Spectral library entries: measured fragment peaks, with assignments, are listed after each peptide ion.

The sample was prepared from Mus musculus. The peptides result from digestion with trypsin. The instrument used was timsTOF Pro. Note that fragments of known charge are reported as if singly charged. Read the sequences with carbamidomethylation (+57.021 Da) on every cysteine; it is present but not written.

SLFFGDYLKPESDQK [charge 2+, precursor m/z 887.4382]
325.220 | 2
373.171 | 3 y3-NH3
389.203 | 3
390.200 | 5 y3
421.188 | 3
443.176 | 2
449.199 | 2
450.273 | 2
455.192 | 2
477.226 | 2 y4
478.236 | 5
509.268 | 4
596.274 | 4
614.230 | 3
631.254 | 3
633.352 | 2
634.324 | 8
641.807 | 4
685.296 | 5
689.244 | 3
698.393 | 3
703.324 | 36 y6
709.297 | 3
713.846 | 3 y12++
714.362 | 3
716.399 | 3
740.434 | 3
753.288 | 4
769.386 | 2
778.861 | 2 y13-NH3++
779.388 | 4
784.371 | 5
787.379 | 14 y13++
787.901 | 3
815.080 | 4
821.920 | 4
833.403 | 3
836.381 | 2
863.349 | 4
864.365 | 5
864.912 | 7
871.386 | 5
873.341 | 2
890.478 | 3
925.433 | 4 b8-H2O
929.091 | 4
943.460 | 2 b8
945.513 | 5
989.487 | 2
997.526 | 2
1068.573 | 2
1075.500 | 4
1102.578 | 2
1122.508 | 3
1138.542 | 3
1140.541 | 2
1146.573 | 3
1222.618 | 3 y10
1227.617 | 3
1247.588 | 3
1279.606 | 3 y11
1428.680 | 6
1715.809 | 7
1772.868 | 100
Estimated probability: 99%

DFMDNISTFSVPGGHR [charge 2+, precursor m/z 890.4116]
217.132 | 11
268.088 | 11
302.092 | 12
340.167 | 20
353.190 | 17
357.230 | 11
361.117 | 19 internal-MDN
364.146 | 12
394.142 | 10 b3
398.212 | 13
400.225 | 12
427.212 | 17
523.271 | 100 y5
534.193 | 18
576.793 | 11
588.179 | 14
606.174 | 12
622.340 | 13 y6
623.211 | 14 b5
623.367 | 15
630.280 | 12
633.799 | 11
641.787 | 11
651.336 | 12
676.814 | 13
689.319 | 13
706.833 | 11
709.379 | 32 y7
711.289 | 11
714.383 | 12
723.804 | 11
724.823 | 10
726.819 | 17
771.302 | 11
777.833 | 13
795.180 | 17
833.435 | 10
838.878 | 13
839.397 | 10
847.780 | 12
854.449 | 11
856.443 | 21 y8
868.338 | 13
880.957 | 11
892.395 | 20
931.477 | 10
957.502 | 42 y9
959.502 | 24
960.437 | 11
969.484 | 16
1000.418 | 15
1010.495 | 12
1013.532 | 10
1044.522 | 79 y10
1046.385 | 12
1066.509 | 17
1157.630 | 11
1180.598 | 11
1191.596 | 10
1271.593 | 14
1367.215 | 10
1383.726 | 11
1745.858 | 14
1779.809 | 63 precursor
Estimated probability: 99%